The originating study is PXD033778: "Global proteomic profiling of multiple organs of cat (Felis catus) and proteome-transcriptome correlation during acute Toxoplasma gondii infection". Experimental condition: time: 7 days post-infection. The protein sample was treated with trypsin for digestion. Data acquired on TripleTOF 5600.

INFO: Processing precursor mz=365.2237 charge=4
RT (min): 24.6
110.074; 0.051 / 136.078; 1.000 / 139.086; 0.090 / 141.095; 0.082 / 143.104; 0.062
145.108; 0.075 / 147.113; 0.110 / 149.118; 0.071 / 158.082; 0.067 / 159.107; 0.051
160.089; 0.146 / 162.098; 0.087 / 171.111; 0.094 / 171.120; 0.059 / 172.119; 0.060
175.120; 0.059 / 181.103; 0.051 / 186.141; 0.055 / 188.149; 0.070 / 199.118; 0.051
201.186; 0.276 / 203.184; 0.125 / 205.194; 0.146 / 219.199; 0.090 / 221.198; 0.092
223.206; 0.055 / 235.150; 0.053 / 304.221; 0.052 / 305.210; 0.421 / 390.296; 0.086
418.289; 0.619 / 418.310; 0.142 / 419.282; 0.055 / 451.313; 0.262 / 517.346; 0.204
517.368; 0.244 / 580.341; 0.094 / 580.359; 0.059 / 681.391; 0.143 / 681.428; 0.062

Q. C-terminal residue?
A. Lysine, symbol K.

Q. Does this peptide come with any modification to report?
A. Yes. Reportable: an iTRAQ 8-plex tag on the N-terminus and an iTRAQ 8-plex tag on K7.

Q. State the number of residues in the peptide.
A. It contains 7 residues.

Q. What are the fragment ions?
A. 451.31 y1+ +K[iTRAQ8plex], 580.36 y2+ +E, 418.29 b1+ +[iTRAQ8plex]-I, 517.37 b2+ +V, 390.30 a1+, 136.08 Y immonium, 305.21 cleaved tag

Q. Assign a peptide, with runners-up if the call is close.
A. [iTRAQ8plex]-IVYPTEK[iTRAQ8plex]
Confidence: high, 98%

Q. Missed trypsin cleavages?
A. Missed sites: 0.